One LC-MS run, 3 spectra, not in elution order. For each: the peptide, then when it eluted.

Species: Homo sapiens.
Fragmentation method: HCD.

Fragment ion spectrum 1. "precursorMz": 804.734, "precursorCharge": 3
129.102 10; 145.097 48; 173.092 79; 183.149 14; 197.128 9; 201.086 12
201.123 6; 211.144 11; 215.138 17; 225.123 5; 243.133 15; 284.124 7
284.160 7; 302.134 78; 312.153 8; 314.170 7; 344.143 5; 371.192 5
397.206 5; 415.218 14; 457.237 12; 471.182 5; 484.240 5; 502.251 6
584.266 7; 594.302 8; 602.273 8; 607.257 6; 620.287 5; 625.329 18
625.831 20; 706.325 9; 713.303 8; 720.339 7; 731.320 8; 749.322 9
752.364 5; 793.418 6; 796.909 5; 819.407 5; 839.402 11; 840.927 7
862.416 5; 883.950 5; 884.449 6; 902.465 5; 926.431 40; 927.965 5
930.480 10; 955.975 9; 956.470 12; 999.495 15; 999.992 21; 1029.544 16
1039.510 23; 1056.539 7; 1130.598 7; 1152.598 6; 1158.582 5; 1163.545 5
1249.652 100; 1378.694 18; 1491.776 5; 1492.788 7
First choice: TAELSGSSSTLEPIISSSAHHVTT
Est. probability: 99%
Explained peaks: 145.097 [a2+] | 173.092 [b2+] | 183.149 [int PI-CO] | 197.128 [int TL-H2O] | 201.086 [int AE] | 201.123 [int LS] | 211.144 [int PI] | 215.138 [int TL] | 225.123 [int EL-H2O] | 243.133 [int EL] | 284.124 [b3-H2O+] | 302.134 [b3+] | 314.170 [int AEL] | 397.206 [b4-H2O+] | 415.218 [b4+] | 457.237 [y4+] | 484.240 [b5-H2O+] | 502.251 [b5+] | 594.302 [y5+] | 625.329 [y12++] | 625.831 [y12++ iso1] | 752.364 [y7+] | 796.909 [y15++] | 839.402 [y8+] | 883.950 [y17++] | 884.449 [y17++ iso1] | 926.431 [y9+] | 955.975 [y19++] | 956.470 [y19++ iso1] | 999.495 [y20++] | 999.992 [y20++ iso1] | 1039.510 [y10+] | 1152.598 [y11+] | 1163.545 [b12+] | 1249.652 [y12+] | 1378.694 [y13+] | 1491.776 [y14+] | 1492.788 [y14+ iso1]
Retention time: 39.5 min

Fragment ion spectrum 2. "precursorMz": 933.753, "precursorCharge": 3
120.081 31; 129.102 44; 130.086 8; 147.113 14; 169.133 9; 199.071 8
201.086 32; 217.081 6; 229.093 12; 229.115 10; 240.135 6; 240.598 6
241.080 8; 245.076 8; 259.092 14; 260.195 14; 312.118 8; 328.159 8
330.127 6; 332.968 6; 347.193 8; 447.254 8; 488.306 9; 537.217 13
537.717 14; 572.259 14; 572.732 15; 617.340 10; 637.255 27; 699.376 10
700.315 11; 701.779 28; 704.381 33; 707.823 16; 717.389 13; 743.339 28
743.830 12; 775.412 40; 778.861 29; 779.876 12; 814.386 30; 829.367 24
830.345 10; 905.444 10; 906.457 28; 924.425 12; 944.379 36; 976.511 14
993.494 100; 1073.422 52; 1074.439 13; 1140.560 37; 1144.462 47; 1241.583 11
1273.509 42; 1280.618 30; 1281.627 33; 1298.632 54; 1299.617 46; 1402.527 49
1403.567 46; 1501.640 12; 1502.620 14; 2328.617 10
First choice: RNWDQEDEAEEVGTFSMASEEVLK
Est. probability: 99%
Explained peaks: 120.081 [immonium F] | 129.102 [y1-H2O+] | 130.086 [y1-NH3+] | 147.113 [y1+] | 199.071 [int SE-H2O] | 201.086 [int EA] | 217.081 [int SE] | 229.115 [b3++] | 241.080 [int EE-H2O] | 245.076 [int ED] | 259.092 [int EE] | 260.195 [y2+] | 312.118 [int EAE-H2O] | 330.127 [int EAE] | 488.306 [y4+] | 537.217 [b8++] | 537.717 [b8++ iso1] | 572.259 [b4+] | 572.732 [b9++] | 617.340 [y5+] | 637.255 [b10++] | 700.315 [b5+] | 701.779 [b11++] | 704.381 [y6+] | 775.412 [y7+] | 829.367 [b6+] | 830.345 [b14++] | 906.457 [y8+] | 944.379 [b7+] | 993.494 [y9+] | 1073.422 [b8+] | 1140.560 [y10+] | 1144.462 [b9+] | 1273.509 [b10+] | 1280.618 [y12-H2O+] | 1281.627 [y12-NH3+] | 1298.632 [y12+] | 1402.527 [b11+] | 1501.640 [b12+]
Retention time: 46.7 min

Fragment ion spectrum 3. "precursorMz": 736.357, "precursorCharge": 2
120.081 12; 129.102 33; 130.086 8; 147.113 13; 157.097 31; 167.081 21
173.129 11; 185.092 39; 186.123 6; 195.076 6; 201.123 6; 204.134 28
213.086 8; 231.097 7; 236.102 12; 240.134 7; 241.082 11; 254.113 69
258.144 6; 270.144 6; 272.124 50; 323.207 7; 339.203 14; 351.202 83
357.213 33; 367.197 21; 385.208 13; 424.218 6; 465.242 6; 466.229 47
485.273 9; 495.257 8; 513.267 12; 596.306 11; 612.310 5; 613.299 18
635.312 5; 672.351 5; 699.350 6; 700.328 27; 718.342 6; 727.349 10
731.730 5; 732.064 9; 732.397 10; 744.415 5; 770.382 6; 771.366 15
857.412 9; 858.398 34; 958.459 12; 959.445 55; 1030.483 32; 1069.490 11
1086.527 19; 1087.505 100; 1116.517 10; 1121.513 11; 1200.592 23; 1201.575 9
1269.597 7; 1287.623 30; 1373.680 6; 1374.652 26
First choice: PSSLGATSASFN[Deamidated]FGK
Est. probability: 99%
Explained peaks: 120.081 [immonium F] | 129.102 [y1-H2O+] | 130.086 [y1-NH3+] | 147.113 [y1+] | 157.097 [a2+] | 167.081 [b2-H2O+] | 173.129 [int SL-CO] | 185.092 [b2+] | 186.123 [y2-H2O+] | 201.123 [int SL] | 204.134 [y2+] | 240.134 [int SLG-H2O] | 254.113 [b3-H2O+] | 258.144 [int SLG] | 272.124 [b3+] | 351.202 [y3+] | 357.213 [a4+] | 367.197 [b4-H2O+] | 385.208 [b4+] | 424.218 [b5-H2O+] | 466.229 [y4+] | 485.273 [a6+] | 495.257 [b6-H2O+] | 513.267 [b6+] | 596.306 [b7-H2O+] | 613.299 [y5+] | 635.312 [y13-H2O++] | 700.328 [y6+] | 727.349 [precursor-H2O++] | 771.366 [y7+] | 858.398 [y8+] | 959.445 [y9+] | 1030.483 [y10+] | 1069.490 [y11-H2O+] | 1087.505 [y11+] | 1121.513 [b12+] | 1200.592 [y12+] | 1287.623 [y13+] | 1374.652 [y14+]
Retention time: 37.8 min